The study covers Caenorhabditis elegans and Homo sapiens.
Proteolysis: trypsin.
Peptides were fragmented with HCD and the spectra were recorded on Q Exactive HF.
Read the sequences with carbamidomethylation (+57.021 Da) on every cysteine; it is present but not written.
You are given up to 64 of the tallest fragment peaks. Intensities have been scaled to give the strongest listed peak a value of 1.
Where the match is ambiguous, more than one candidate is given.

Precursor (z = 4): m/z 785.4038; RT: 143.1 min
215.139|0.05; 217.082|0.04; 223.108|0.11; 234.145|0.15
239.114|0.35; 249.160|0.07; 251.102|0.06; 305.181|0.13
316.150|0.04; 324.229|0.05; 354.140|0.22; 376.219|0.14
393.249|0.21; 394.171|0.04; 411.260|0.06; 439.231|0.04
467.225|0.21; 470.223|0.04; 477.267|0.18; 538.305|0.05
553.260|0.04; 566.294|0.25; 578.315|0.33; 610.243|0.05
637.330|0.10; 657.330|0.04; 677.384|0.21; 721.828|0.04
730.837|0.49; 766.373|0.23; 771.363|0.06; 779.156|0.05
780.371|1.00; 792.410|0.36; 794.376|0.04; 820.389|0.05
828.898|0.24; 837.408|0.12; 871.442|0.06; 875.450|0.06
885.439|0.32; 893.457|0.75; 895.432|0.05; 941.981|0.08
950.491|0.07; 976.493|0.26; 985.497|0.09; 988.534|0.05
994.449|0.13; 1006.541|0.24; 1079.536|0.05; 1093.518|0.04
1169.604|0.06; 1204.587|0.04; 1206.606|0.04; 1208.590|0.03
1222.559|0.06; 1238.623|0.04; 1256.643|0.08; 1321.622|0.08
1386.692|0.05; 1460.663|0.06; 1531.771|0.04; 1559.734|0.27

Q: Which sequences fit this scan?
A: THDLVAEAIEEHDVPILSYLTDVTTAASK (99%)

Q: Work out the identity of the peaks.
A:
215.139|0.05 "internal LT"; 217.082|0.04 "internal TD"; 223.108|0.11 "internal SY-CO"; 234.145|0.15 "y2+"
239.114|0.35 "b2+"; 249.160|0.07 "?"; 251.102|0.06 "internal SY"; 305.181|0.13 "y3+"
316.150|0.04 "internal TDV"; 324.229|0.05 "internal PIL"; 354.140|0.22 "b3+"; 376.219|0.14 "y4+"
393.249|0.21 "?"; 394.171|0.04 "?"; 411.260|0.06 "internal PILS"; 439.231|0.04 "a4+"
467.225|0.21 "b4+"; 470.223|0.04 "?"; 477.267|0.18 "y5+"; 538.305|0.05 "?"
553.260|0.04 "?"; 566.294|0.25 "b5+"; 578.315|0.33 "y6+"; 610.243|0.05 "?"
637.330|0.10 "b6+"; 657.330|0.04 "b18+++"; 677.384|0.21 "y7+"; 721.828|0.04 "b13-H2O++"
730.837|0.49 "b13++"; 766.373|0.23 "b7+"; 771.363|0.06 "b14-H2O++"; 779.156|0.05 "?"
780.371|1.00 "b14++"; 792.410|0.36 "y8+"; 794.376|0.04 "?"; 820.389|0.05 "?"
828.898|0.24 "b15++"; 837.408|0.12 "b8+"; 871.442|0.06 "?"; 875.450|0.06 "y9-H2O+"
885.439|0.32 "b16++"; 893.457|0.75 "y9+"; 895.432|0.05 "?"; 941.981|0.08 "b17++"
950.491|0.07 "b9+"; 976.493|0.26 "b18-H2O++"; 985.497|0.09 "b18++"; 988.534|0.05 "y10-H2O+"
994.449|0.13 "?"; 1006.541|0.24 "y10+"; 1079.536|0.05 "b10+"; 1093.518|0.04 "?"
1169.604|0.06 "y11+"; 1204.587|0.04 "?"; 1206.606|0.04 "?"; 1208.590|0.03 "b11+"
1222.559|0.06 "?"; 1238.623|0.04 "y12-H2O+"; 1256.643|0.08 "y12+"; 1321.622|0.08 "?"
1386.692|0.05 "?"; 1460.663|0.06 "b13+"; 1531.771|0.04 "?"; 1559.734|0.27 "b14+"

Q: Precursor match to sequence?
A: The m/z should be 785.4015 in theory, so the error is +2.9 ppm.

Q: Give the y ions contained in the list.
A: y2, y3, y4, y5, y6, y7, y8, y9, y10, y11 and y12.

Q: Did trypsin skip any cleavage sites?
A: None.

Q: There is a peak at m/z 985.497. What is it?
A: The peak at m/z 985.497 is the ion b18++, which here means the first 18 residues (THDLVAEAIEEHDVPILS), charge 2+.